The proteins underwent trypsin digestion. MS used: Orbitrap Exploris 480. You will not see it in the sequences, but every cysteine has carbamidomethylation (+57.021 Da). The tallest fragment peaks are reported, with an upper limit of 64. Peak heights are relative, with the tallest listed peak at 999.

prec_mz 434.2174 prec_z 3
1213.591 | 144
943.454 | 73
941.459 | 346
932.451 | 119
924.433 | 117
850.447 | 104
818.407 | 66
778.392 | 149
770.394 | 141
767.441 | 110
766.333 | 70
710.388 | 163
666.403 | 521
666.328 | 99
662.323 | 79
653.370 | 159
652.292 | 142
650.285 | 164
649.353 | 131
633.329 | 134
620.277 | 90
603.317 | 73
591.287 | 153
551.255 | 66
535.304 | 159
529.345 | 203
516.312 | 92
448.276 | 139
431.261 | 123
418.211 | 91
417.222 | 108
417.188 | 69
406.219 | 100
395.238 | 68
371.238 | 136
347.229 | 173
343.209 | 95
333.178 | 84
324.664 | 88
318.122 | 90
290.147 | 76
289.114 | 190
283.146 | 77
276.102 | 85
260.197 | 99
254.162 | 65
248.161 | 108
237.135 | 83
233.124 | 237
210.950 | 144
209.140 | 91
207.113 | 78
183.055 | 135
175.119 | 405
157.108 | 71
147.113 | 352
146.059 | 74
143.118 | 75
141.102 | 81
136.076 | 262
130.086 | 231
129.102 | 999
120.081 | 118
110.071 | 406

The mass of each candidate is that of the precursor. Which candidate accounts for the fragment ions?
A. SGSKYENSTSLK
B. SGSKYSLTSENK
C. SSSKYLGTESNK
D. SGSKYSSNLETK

(A)
Matched b and y ions stand at 11 for A, 4 for B, 2 for C and 6 for D.

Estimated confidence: confident, 99%
Identified fragments:
y1-H2O: 129.10
y1-NH3: 130.09
immonium Y: 136.08
y1: 147.11
y2: 260.20
y3: 347.23
y4: 448.28
y5: 535.30
y6: 649.35
b6: 652.29
b7: 766.33
y7: 778.39
y8-NH3: 924.43
y8: 941.46
y11: 1213.59